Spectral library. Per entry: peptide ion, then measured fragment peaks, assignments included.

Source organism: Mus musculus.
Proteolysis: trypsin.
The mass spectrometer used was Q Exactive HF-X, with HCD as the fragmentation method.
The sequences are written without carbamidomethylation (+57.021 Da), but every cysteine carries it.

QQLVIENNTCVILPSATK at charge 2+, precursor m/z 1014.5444
Masse 146.093 Int. 6
Masse 147.113 Int. 6 = y(1)
Masse 215.974 Int. 18
Masse 239.114 Int. 8 = b(2)-H2O
Masse 240.098 Int. 13 = b(2)-NH3
Masse 248.160 Int. 6 = y(2)
Masse 257.124 Int. 25 = b(2)
Masse 303.951 Int. 6
Masse 325.187 Int. 9
Masse 352.198 Int. 12 = b(3)-H2O
Masse 353.182 Int. 39 = b(3)-NH3
Masse 370.208 Int. 24 = b(3)
Masse 424.256 Int. 14
Masse 451.269 Int. 15 = b(4)-H2O
Masse 452.251 Int. 31 = b(4)-NH3
Masse 469.276 Int. 16 = b(4)
Masse 485.272 Int. 5 = y(5)-H2O
Masse 503.283 Int. 100 = y(5)
Masse 565.341 Int. 9 = b(5)-NH3
Masse 582.360 Int. 6 = b(5)
Masse 616.368 Int. 32 = y(6)
Masse 697.229 Int. 6
Masse 729.449 Int. 14 = y(7)
Masse 786.271 Int. 10
Masse 950.487 Int. 14
Masse 988.534 Int. 8
Masse 997.508 Int. 6
Masse 1005.539 Int. 31 = parent-H2O++
Masse 1011.401 Int. 11
Masse 1089.588 Int. 8 = y(10)
Masse 1110.473 Int. 10
Masse 1203.633 Int. 6 = y(11)
Masse 1317.684 Int. 13 = y(12)
Masse 1355.579 Int. 8
Masse 1429.701 Int. 6 = y(13)-NH3
Masse 1446.732 Int. 23 = y(13)
Masse 1502.637 Int. 11
Masse 1507.773 Int. 6
Masse 1559.805 Int. 22 = y(14)
Masse 1659.880 Int. 7
Confidence in the match: 99%